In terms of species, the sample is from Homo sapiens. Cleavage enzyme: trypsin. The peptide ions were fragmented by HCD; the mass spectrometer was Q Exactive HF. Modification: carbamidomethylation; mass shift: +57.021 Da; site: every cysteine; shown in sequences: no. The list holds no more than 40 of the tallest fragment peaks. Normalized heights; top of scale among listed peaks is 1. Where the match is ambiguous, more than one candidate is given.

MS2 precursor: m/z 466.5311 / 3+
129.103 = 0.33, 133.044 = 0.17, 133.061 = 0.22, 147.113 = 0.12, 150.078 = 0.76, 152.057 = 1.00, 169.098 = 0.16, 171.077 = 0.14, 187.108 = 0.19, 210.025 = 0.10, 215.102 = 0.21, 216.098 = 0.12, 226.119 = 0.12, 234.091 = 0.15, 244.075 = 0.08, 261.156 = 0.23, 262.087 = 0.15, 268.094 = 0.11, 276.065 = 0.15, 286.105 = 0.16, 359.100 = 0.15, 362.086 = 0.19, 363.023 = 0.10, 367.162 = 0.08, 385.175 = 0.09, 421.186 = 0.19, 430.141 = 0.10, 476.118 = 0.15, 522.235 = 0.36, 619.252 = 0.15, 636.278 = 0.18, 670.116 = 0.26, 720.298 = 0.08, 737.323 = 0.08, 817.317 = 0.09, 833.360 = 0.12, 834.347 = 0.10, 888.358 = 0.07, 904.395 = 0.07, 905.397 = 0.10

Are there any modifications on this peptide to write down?
No, there is none to report.

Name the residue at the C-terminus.
Lysine, K.

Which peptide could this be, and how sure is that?
VDCTANTNTCNK (prob. 99%)

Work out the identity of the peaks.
[(147.113, "y1"), (261.156, "y2"), (421.186, "y3"), (522.235, "y4"), (636.278, "y5"), (737.323, "y6"), (215.102, "b2"), (129.103, "y1-H2O"), (619.252, "y5-NH3"), (720.298, "y6-NH3"), (833.360, "y7-H2O"), (834.347, "y7-NH3"), (904.395, "y8-H2O"), (187.108, "a2"), (133.044, "C(cam) immonium")]

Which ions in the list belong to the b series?
b2.

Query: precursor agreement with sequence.
Theoretical m/z = 466.5310, thus error = +0.3 ppm.

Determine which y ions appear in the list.
y1, y2, y3, y4, y5 and y6.